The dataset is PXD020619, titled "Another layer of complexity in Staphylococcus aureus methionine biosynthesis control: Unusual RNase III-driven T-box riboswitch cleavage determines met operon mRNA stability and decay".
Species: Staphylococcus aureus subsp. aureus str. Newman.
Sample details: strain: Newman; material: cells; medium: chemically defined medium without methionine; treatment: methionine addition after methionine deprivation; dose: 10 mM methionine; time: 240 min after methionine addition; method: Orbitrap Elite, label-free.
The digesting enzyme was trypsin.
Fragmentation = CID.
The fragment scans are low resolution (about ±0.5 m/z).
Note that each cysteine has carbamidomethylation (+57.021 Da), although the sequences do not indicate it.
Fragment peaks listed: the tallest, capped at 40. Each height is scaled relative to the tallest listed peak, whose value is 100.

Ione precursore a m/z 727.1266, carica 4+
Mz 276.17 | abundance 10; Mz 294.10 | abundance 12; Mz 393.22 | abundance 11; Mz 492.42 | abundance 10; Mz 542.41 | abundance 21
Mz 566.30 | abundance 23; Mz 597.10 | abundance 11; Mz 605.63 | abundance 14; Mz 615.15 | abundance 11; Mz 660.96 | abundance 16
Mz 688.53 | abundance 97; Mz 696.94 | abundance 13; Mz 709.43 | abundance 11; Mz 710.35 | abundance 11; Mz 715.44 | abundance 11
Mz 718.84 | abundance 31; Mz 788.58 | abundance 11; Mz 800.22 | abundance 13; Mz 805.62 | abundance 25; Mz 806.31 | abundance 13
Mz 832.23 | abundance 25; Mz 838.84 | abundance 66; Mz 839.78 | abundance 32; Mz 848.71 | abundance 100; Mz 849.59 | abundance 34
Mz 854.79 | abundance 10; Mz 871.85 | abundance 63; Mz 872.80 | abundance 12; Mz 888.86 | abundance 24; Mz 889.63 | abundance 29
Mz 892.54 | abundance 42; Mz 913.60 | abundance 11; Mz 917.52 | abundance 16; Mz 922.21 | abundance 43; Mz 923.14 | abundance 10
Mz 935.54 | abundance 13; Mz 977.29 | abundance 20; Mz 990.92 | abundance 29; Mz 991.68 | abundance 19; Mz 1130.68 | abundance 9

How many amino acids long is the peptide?
Peptide length = 26 residues.

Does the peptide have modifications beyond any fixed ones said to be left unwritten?
None.

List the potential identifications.
GVHVVIDQSKFPLGQAVYFDTEKDGR
Posterior probability: 0.99

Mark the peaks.
393.22 is b4, 492.42 is b5, 605.63 is b6, 688.53 is y6-NH3, 800.22 is y14++, 838.84 is y22+++, 848.71 is b8 or y15++, 871.85 is y23+++, 888.86 is b17++, 892.54 is b24+++, 917.52 is y24+++ or b9-H2O, 922.21 is y16++, 935.54 is b9, 977.29 is y17-H2O++, 1130.68 is y9